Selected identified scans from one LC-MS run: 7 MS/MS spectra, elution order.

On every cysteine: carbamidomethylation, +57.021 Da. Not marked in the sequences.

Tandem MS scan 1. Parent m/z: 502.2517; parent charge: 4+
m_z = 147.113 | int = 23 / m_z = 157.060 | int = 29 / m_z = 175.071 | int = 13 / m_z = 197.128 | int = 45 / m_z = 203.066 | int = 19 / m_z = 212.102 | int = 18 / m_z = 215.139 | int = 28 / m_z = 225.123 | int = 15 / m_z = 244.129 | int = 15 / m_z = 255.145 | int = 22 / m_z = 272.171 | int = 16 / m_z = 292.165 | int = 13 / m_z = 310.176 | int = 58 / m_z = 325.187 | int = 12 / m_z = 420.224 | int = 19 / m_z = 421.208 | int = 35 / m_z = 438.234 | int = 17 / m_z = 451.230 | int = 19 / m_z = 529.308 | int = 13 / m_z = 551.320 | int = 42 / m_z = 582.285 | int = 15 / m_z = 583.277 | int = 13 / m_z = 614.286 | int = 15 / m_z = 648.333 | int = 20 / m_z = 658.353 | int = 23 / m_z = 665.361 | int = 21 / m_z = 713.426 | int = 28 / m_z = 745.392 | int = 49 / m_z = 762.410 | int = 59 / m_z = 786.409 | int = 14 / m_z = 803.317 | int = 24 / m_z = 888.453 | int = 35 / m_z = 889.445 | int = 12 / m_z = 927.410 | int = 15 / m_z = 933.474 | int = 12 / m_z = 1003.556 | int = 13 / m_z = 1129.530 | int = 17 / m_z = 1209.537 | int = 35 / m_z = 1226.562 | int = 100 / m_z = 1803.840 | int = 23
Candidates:
1. ELDKNSEEKGNPNLQYK	0.90
Formula: C85H136N24O32 | Precursor mass error: +1.2 ppm | Share of listed intensity explained: 59%
Peak assignments:
m_z = 147.113 | int = 23 | ann = y1 / m_z = 157.060 | int = 29 | ann = none / m_z = 175.071 | int = 13 | ann = none / m_z = 197.128 | int = 45 | ann = none / m_z = 203.066 | int = 19 | ann = none / m_z = 212.102 | int = 18 | ann = int(NP) / m_z = 215.139 | int = 28 | ann = a2 / m_z = 225.123 | int = 15 | ann = b2-H2O / m_z = 244.129 | int = 15 | ann = int(DK) / m_z = 255.145 | int = 22 | ann = none / m_z = 272.171 | int = 16 | ann = none / m_z = 292.165 | int = 13 | ann = y2-H2O / m_z = 310.176 | int = 58 | ann = y2 / m_z = 325.187 | int = 12 | ann = int(PNL) / m_z = 420.224 | int = 19 | ann = y3-H2O / m_z = 421.208 | int = 35 | ann = y3-NH3 / m_z = 438.234 | int = 17 | ann = y3 / m_z = 451.230 | int = 19 | ann = none / m_z = 529.308 | int = 13 | ann = none / m_z = 551.320 | int = 42 | ann = y4 / m_z = 582.285 | int = 15 | ann = b5-H2O / m_z = 583.277 | int = 13 | ann = b5-NH3 / m_z = 614.286 | int = 15 | ann = none / m_z = 648.333 | int = 20 | ann = y5-NH3 / m_z = 658.353 | int = 23 | ann = none / m_z = 665.361 | int = 21 | ann = y5 / m_z = 713.426 | int = 28 | ann = none / m_z = 745.392 | int = 49 | ann = y6-NH3 / m_z = 762.410 | int = 59 | ann = y6 / m_z = 786.409 | int = 14 | ann = none / m_z = 803.317 | int = 24 | ann = none / m_z = 888.453 | int = 35 | ann = none / m_z = 889.445 | int = 12 | ann = none / m_z = 927.410 | int = 15 | ann = b8-H2O / m_z = 933.474 | int = 12 | ann = y8 / m_z = 1003.556 | int = 13 | ann = none / m_z = 1129.530 | int = 17 | ann = none / m_z = 1209.537 | int = 35 | ann = none / m_z = 1226.562 | int = 100 | ann = b11-H2O / m_z = 1803.840 | int = 23 | ann = none

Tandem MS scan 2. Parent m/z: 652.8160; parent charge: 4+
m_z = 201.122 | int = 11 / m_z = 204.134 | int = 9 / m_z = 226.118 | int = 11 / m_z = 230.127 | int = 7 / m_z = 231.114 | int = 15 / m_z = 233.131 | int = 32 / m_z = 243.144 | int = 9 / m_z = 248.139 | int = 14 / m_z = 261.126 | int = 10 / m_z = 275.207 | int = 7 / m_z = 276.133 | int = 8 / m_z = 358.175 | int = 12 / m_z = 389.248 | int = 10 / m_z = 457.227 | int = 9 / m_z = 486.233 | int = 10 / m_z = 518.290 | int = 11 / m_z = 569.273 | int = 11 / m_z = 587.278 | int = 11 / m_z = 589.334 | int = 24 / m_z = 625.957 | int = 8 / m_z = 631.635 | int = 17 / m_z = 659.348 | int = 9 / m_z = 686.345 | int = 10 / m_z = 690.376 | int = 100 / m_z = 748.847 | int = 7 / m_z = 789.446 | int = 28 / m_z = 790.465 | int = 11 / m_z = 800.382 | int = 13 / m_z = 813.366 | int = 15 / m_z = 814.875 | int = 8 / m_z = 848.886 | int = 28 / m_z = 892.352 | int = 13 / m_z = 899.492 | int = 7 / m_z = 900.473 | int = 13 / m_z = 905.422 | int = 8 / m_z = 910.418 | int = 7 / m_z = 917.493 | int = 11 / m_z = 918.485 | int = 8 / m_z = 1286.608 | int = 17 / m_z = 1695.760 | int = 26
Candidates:
1. QFVETVNKNDGNESEQVTAENKK	0.90
Formula: C108H174N32O43 | Precursor mass error: -2.4 ppm | Share of listed intensity explained: 53%
Peak assignments:
m_z = 201.122 | int = 11 | ann = int(TV) / m_z = 204.134 | int = 9 | ann = none / m_z = 226.118 | int = 11 | ann = none / m_z = 230.127 | int = 7 | ann = none / m_z = 231.114 | int = 15 | ann = none / m_z = 233.131 | int = 32 | ann = none / m_z = 243.144 | int = 9 | ann = int(NK) / m_z = 248.139 | int = 14 | ann = a2 / m_z = 261.126 | int = 10 | ann = none / m_z = 275.207 | int = 7 | ann = y2 / m_z = 276.133 | int = 8 | ann = b2 / m_z = 358.175 | int = 12 | ann = b3-NH3 / m_z = 389.248 | int = 10 | ann = y3 / m_z = 457.227 | int = 9 | ann = none / m_z = 486.233 | int = 10 | ann = b4-H2O / m_z = 518.290 | int = 11 | ann = y4 / m_z = 569.273 | int = 11 | ann = none / m_z = 587.278 | int = 11 | ann = b5-H2O / m_z = 589.334 | int = 24 | ann = y5 / m_z = 625.957 | int = 8 | ann = none / m_z = 631.635 | int = 17 | ann = none / m_z = 659.348 | int = 9 | ann = none / m_z = 686.345 | int = 10 | ann = b6-H2O / m_z = 690.376 | int = 100 | ann = y6 / m_z = 748.847 | int = 7 | ann = none / m_z = 789.446 | int = 28 | ann = y7 / m_z = 790.465 | int = 11 | ann = none / m_z = 800.382 | int = 13 | ann = b7-H2O / m_z = 813.366 | int = 15 | ann = none / m_z = 814.875 | int = 8 | ann = none / m_z = 848.886 | int = 28 | ann = none / m_z = 892.352 | int = 13 | ann = none / m_z = 899.492 | int = 7 | ann = y8-H2O / m_z = 900.473 | int = 13 | ann = y8-NH3 / m_z = 905.422 | int = 8 | ann = none / m_z = 910.418 | int = 7 | ann = b16++ / m_z = 917.493 | int = 11 | ann = y8 / m_z = 918.485 | int = 8 | ann = none / m_z = 1286.608 | int = 17 | ann = none / m_z = 1695.760 | int = 26 | ann = none

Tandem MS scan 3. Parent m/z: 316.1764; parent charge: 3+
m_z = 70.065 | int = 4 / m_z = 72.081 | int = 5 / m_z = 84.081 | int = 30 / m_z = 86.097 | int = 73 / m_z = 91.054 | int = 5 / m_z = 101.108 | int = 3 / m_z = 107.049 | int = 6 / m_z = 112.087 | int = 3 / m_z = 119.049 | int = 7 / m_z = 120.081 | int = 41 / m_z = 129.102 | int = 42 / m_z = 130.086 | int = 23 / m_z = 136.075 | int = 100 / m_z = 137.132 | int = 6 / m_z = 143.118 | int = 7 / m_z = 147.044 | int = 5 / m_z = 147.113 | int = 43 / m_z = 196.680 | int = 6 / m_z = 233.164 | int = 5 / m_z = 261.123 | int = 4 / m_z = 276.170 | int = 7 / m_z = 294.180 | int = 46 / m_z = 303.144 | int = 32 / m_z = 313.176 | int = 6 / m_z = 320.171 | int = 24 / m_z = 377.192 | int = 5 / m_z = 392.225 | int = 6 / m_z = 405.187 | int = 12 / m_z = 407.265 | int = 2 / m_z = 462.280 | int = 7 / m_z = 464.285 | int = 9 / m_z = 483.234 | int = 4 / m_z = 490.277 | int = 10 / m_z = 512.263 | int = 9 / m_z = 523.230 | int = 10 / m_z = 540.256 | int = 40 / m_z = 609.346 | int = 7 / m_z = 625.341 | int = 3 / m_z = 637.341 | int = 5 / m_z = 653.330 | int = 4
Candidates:
1. YRYGIFK	0.99
Formula: C47H67N11O10 | Precursor mass error: +0.1 ppm | Share of listed intensity explained: 85%
Peak assignments:
m_z = 70.065 | int = 4 | ann = none / m_z = 72.081 | int = 5 | ann = none / m_z = 84.081 | int = 30 | ann = K-NH3 immonium / m_z = 86.097 | int = 73 | ann = L/I immonium / m_z = 91.054 | int = 5 | ann = none / m_z = 101.108 | int = 3 | ann = K immonium / m_z = 107.049 | int = 6 | ann = none / m_z = 112.087 | int = 3 | ann = R-NH3 immonium / m_z = 119.049 | int = 7 | ann = none / m_z = 120.081 | int = 41 | ann = F immonium / m_z = 129.102 | int = 42 | ann = y1-H2O / m_z = 130.086 | int = 23 | ann = y1-NH3 / m_z = 136.075 | int = 100 | ann = Y immonium / m_z = 137.132 | int = 6 | ann = none / m_z = 143.118 | int = 7 | ann = none / m_z = 147.044 | int = 5 | ann = none / m_z = 147.113 | int = 43 | ann = y1 / m_z = 196.680 | int = 6 | ann = none / m_z = 233.164 | int = 5 | ann = none / m_z = 261.123 | int = 4 | ann = none / m_z = 276.170 | int = 7 | ann = y2-H2O / m_z = 294.180 | int = 46 | ann = y2 / m_z = 303.144 | int = 32 | ann = b2-NH3 / m_z = 313.176 | int = 6 | ann = none / m_z = 320.171 | int = 24 | ann = b2 / m_z = 377.192 | int = 5 | ann = int(RYG) / m_z = 392.225 | int = 6 | ann = y6++ / m_z = 405.187 | int = 12 | ann = none / m_z = 407.265 | int = 2 | ann = y3 / m_z = 462.280 | int = 7 | ann = none / m_z = 464.285 | int = 9 | ann = y4 / m_z = 483.234 | int = 4 | ann = b3 / m_z = 490.277 | int = 10 | ann = int(RYGI) / m_z = 512.263 | int = 9 | ann = a4 / m_z = 523.230 | int = 10 | ann = b4-NH3 / m_z = 540.256 | int = 40 | ann = b4 / m_z = 609.346 | int = 7 | ann = none / m_z = 625.341 | int = 3 | ann = none / m_z = 637.341 | int = 5 | ann = none / m_z = 653.330 | int = 4 | ann = none

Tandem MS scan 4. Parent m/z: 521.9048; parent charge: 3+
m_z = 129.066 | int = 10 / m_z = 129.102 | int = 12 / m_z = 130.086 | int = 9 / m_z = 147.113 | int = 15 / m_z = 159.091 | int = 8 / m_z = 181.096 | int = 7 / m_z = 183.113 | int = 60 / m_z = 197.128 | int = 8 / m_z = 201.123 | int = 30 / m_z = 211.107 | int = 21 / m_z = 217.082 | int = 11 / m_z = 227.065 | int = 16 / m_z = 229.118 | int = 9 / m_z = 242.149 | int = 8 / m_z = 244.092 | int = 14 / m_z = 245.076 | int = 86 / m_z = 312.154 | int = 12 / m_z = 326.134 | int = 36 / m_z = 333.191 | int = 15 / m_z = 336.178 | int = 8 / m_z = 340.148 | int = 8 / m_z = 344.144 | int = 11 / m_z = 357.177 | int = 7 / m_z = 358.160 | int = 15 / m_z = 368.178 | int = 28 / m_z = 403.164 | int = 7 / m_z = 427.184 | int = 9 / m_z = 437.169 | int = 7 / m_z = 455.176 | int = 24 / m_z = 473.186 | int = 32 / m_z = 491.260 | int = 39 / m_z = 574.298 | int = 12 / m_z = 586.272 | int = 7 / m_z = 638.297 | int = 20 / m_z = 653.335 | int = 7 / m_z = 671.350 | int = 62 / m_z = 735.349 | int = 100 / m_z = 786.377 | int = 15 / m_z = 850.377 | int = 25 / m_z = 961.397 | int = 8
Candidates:
1. EVDEIQDPM(+15.99)GTWK	0.99
Formula: C67H102N16O25S | Precursor mass error: +0.2 ppm | Share of listed intensity explained: 86%
Peak assignments:
m_z = 129.066 | int = 10 | ann = none / m_z = 129.102 | int = 12 | ann = y1-H2O / m_z = 130.086 | int = 9 | ann = y1-NH3 / m_z = 147.113 | int = 15 | ann = y1 / m_z = 159.091 | int = 8 | ann = W immonium / m_z = 181.096 | int = 7 | ann = none / m_z = 183.113 | int = 60 | ann = none / m_z = 197.128 | int = 8 | ann = none / m_z = 201.123 | int = 30 | ann = a2 / m_z = 211.107 | int = 21 | ann = b2-H2O / m_z = 217.082 | int = 11 | ann = int(DE-CO) / m_z = 227.065 | int = 16 | ann = int(DE-H2O) / m_z = 229.118 | int = 9 | ann = b2 / m_z = 242.149 | int = 8 | ann = int(IQ) / m_z = 244.092 | int = 14 | ann = int(QD) / m_z = 245.076 | int = 86 | ann = int(DE) / m_z = 312.154 | int = 12 | ann = none / m_z = 326.134 | int = 36 | ann = b3-H2O / m_z = 333.191 | int = 15 | ann = y2 / m_z = 336.178 | int = 8 | ann = y6-CH4SO++ / m_z = 340.148 | int = 8 | ann = int(DEI-H2O) / m_z = 344.144 | int = 11 | ann = b3 / m_z = 357.177 | int = 7 | ann = int(IQD) / m_z = 358.160 | int = 15 | ann = int(DEI) / m_z = 368.178 | int = 28 | ann = y6++ / m_z = 403.164 | int = 7 | ann = int(PM(+15.99)GT) / m_z = 427.184 | int = 9 | ann = none / m_z = 437.169 | int = 7 | ann = none / m_z = 455.176 | int = 24 | ann = b4-H2O / m_z = 473.186 | int = 32 | ann = b4 / m_z = 491.260 | int = 39 | ann = y4 / m_z = 574.298 | int = 12 | ann = y5-CH4SO / m_z = 586.272 | int = 7 | ann = b5 / m_z = 638.297 | int = 20 | ann = y5 / m_z = 653.335 | int = 7 | ann = none / m_z = 671.350 | int = 62 | ann = y6-CH4SO / m_z = 735.349 | int = 100 | ann = y6 / m_z = 786.377 | int = 15 | ann = y7-CH4SO / m_z = 850.377 | int = 25 | ann = y7 / m_z = 961.397 | int = 8 | ann = y8-NH3

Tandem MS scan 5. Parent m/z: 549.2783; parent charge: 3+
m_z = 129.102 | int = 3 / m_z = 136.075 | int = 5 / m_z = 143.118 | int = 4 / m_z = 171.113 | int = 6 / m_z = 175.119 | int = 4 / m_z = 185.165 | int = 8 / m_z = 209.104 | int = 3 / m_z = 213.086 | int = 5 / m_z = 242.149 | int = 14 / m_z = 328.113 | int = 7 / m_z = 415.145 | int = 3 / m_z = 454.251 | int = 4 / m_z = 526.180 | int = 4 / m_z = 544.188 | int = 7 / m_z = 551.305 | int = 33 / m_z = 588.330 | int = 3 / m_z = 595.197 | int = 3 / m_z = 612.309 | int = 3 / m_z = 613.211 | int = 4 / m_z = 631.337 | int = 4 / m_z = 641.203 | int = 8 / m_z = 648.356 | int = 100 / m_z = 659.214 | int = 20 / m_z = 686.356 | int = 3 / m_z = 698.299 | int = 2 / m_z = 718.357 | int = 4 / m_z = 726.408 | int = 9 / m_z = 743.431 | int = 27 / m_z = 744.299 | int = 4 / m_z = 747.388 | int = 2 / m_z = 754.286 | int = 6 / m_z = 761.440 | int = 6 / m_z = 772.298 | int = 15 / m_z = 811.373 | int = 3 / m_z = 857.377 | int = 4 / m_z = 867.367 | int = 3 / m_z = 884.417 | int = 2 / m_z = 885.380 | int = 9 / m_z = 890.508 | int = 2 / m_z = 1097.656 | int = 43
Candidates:
1. PDDSEDLLIPPAHAR	0.99
Formula: C71H112N20O25 | Precursor mass error: +1.4 ppm | Share of listed intensity explained: 60%
Peak assignments:
m_z = 129.102 | int = 3 | ann = none / m_z = 136.075 | int = 5 | ann = none / m_z = 143.118 | int = 4 | ann = none / m_z = 171.113 | int = 6 | ann = none / m_z = 175.119 | int = 4 | ann = y1 / m_z = 185.165 | int = 8 | ann = none / m_z = 209.104 | int = 3 | ann = int(AH) / m_z = 213.086 | int = 5 | ann = b2 / m_z = 242.149 | int = 14 | ann = none / m_z = 328.113 | int = 7 | ann = b3 / m_z = 415.145 | int = 3 | ann = b4 / m_z = 454.251 | int = 4 | ann = y4 / m_z = 526.180 | int = 4 | ann = b5-H2O / m_z = 544.188 | int = 7 | ann = b5 / m_z = 551.305 | int = 33 | ann = y5 / m_z = 588.330 | int = 3 | ann = none / m_z = 595.197 | int = 3 | ann = none / m_z = 612.309 | int = 3 | ann = none / m_z = 613.211 | int = 4 | ann = none / m_z = 631.337 | int = 4 | ann = none / m_z = 641.203 | int = 8 | ann = b6-H2O / m_z = 648.356 | int = 100 | ann = y6 / m_z = 659.214 | int = 20 | ann = b6 / m_z = 686.356 | int = 3 | ann = none / m_z = 698.299 | int = 2 | ann = none / m_z = 718.357 | int = 4 | ann = none / m_z = 726.408 | int = 9 | ann = none / m_z = 743.431 | int = 27 | ann = none / m_z = 744.299 | int = 4 | ann = a7 / m_z = 747.388 | int = 2 | ann = none / m_z = 754.286 | int = 6 | ann = b7-H2O / m_z = 761.440 | int = 6 | ann = y7 / m_z = 772.298 | int = 15 | ann = b7 / m_z = 811.373 | int = 3 | ann = none / m_z = 857.377 | int = 4 | ann = none / m_z = 867.367 | int = 3 | ann = b8-H2O / m_z = 884.417 | int = 2 | ann = none / m_z = 885.380 | int = 9 | ann = b8 / m_z = 890.508 | int = 2 | ann = none / m_z = 1097.656 | int = 43 | ann = none

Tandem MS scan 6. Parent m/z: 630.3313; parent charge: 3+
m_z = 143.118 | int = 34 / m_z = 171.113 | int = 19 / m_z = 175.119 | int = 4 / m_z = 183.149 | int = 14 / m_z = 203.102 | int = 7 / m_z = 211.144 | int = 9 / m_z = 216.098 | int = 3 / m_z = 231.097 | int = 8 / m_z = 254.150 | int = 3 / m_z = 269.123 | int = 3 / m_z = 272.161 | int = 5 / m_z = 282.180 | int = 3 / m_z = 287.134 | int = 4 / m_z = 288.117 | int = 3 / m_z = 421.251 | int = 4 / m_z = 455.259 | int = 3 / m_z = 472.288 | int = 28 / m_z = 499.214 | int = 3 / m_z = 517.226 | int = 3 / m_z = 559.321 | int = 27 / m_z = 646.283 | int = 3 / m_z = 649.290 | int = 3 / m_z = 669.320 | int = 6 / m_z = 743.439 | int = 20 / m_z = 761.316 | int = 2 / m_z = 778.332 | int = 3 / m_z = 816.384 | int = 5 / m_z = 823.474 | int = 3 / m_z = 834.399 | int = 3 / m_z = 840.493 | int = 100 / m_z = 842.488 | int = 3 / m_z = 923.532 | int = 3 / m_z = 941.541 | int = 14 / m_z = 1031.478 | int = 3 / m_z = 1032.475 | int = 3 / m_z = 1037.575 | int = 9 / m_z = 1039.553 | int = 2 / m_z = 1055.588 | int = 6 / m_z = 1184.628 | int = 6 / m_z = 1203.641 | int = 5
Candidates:
1. AVTEGTQFNTPLASPLSR	0.99
Formula: C82H133N23O28 | Precursor mass error: +1.6 ppm | Share of listed intensity explained: 90%
Peak assignments:
m_z = 143.118 | int = 34 | ann = a2 / m_z = 171.113 | int = 19 | ann = b2 / m_z = 175.119 | int = 4 | ann = y1 / m_z = 183.149 | int = 14 | ann = int(PL-CO) / m_z = 203.102 | int = 7 | ann = int(TE-CO) / m_z = 211.144 | int = 9 | ann = int(PL) / m_z = 216.098 | int = 3 | ann = int(NT) / m_z = 231.097 | int = 8 | ann = int(TE) / m_z = 254.150 | int = 3 | ann = b3-H2O / m_z = 269.123 | int = 3 | ann = int(GTQ-H2O) / m_z = 272.161 | int = 5 | ann = b3 / m_z = 282.180 | int = 3 | ann = int(PLA) / m_z = 287.134 | int = 4 | ann = int(GTQ) / m_z = 288.117 | int = 3 | ann = int(TEG) / m_z = 421.251 | int = 4 | ann = none / m_z = 455.259 | int = 3 | ann = y4-NH3 / m_z = 472.288 | int = 28 | ann = y4 / m_z = 499.214 | int = 3 | ann = none / m_z = 517.226 | int = 3 | ann = none / m_z = 559.321 | int = 27 | ann = y5 / m_z = 646.283 | int = 3 | ann = none / m_z = 649.290 | int = 3 | ann = none / m_z = 669.320 | int = 6 | ann = b7-H2O / m_z = 743.439 | int = 20 | ann = y7 / m_z = 761.316 | int = 2 | ann = none / m_z = 778.332 | int = 3 | ann = none / m_z = 816.384 | int = 5 | ann = b8-H2O / m_z = 823.474 | int = 3 | ann = y8-NH3 / m_z = 834.399 | int = 3 | ann = b8 / m_z = 840.493 | int = 100 | ann = y8 / m_z = 842.488 | int = 3 | ann = none / m_z = 923.532 | int = 3 | ann = y9-H2O / m_z = 941.541 | int = 14 | ann = y9 / m_z = 1031.478 | int = 3 | ann = b10-H2O / m_z = 1032.475 | int = 3 | ann = b10-H2O isotope / m_z = 1037.575 | int = 9 | ann = y10-H2O / m_z = 1039.553 | int = 2 | ann = none / m_z = 1055.588 | int = 6 | ann = y10 / m_z = 1184.628 | int = 6 | ann = none / m_z = 1203.641 | int = 5 | ann = none

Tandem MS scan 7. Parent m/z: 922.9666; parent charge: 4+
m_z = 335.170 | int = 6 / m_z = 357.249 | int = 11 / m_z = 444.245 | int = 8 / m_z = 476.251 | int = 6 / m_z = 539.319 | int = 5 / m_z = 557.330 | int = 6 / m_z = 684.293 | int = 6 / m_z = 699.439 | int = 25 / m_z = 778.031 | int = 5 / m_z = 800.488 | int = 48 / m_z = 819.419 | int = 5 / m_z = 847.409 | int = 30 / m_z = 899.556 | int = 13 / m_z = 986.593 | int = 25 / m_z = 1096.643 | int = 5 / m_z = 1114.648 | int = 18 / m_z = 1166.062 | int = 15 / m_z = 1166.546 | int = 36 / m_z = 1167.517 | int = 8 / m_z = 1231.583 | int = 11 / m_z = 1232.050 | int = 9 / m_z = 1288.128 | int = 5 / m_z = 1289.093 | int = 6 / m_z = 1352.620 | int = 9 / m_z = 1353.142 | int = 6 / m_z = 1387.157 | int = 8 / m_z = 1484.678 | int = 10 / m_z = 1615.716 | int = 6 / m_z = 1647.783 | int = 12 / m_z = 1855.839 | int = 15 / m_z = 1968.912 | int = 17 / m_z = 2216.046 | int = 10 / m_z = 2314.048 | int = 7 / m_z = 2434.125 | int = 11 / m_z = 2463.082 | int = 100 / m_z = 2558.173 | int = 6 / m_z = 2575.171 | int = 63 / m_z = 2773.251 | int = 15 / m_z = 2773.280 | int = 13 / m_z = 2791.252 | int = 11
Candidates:
1. AGAYLAYHPPAATPEHPTQNQDMIQSVTGSVVIPK	0.90
Formula: C164H254N44O51S | Precursor mass error: +0.5 ppm | Share of listed intensity explained: 53%
Peak assignments:
m_z = 335.170 | int = 6 | ann = none / m_z = 357.249 | int = 11 | ann = y3 / m_z = 444.245 | int = 8 | ann = none / m_z = 476.251 | int = 6 | ann = b5 / m_z = 539.319 | int = 5 | ann = none / m_z = 557.330 | int = 6 | ann = none / m_z = 684.293 | int = 6 | ann = int(PTQNQD) / m_z = 699.439 | int = 25 | ann = y7 / m_z = 778.031 | int = 5 | ann = none / m_z = 800.488 | int = 48 | ann = y8 / m_z = 819.419 | int = 5 | ann = a8 / m_z = 847.409 | int = 30 | ann = b8 / m_z = 899.556 | int = 13 | ann = y9 / m_z = 986.593 | int = 25 | ann = y10 / m_z = 1096.643 | int = 5 | ann = y11-H2O / m_z = 1114.648 | int = 18 | ann = y11 / m_z = 1166.062 | int = 15 | ann = b22++ / m_z = 1166.546 | int = 36 | ann = none / m_z = 1167.517 | int = 8 | ann = none / m_z = 1231.583 | int = 11 | ann = b23++ / m_z = 1232.050 | int = 9 | ann = none / m_z = 1288.128 | int = 5 | ann = none / m_z = 1289.093 | int = 6 | ann = none / m_z = 1352.620 | int = 9 | ann = none / m_z = 1353.142 | int = 6 | ann = none / m_z = 1387.157 | int = 8 | ann = b26-NH3++ / m_z = 1484.678 | int = 10 | ann = none / m_z = 1615.716 | int = 6 | ann = none / m_z = 1647.783 | int = 12 | ann = b16 / m_z = 1855.839 | int = 15 | ann = none / m_z = 1968.912 | int = 17 | ann = none / m_z = 2216.046 | int = 10 | ann = b21 / m_z = 2314.048 | int = 7 | ann = b22-NH3 / m_z = 2434.125 | int = 11 | ann = none / m_z = 2463.082 | int = 100 | ann = none / m_z = 2558.173 | int = 6 | ann = b24-NH3 / m_z = 2575.171 | int = 63 | ann = b24 / m_z = 2773.251 | int = 15 | ann = none / m_z = 2773.280 | int = 13 | ann = b26-NH3 / m_z = 2791.252 | int = 11 | ann = none

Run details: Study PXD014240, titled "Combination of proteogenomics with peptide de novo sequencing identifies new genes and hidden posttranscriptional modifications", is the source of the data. The sample was obtained from Sordaria macrospora. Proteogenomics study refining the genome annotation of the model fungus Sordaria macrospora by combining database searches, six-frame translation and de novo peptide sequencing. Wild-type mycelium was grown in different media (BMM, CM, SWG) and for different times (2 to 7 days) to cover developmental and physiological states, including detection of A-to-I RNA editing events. Digest: trypsin.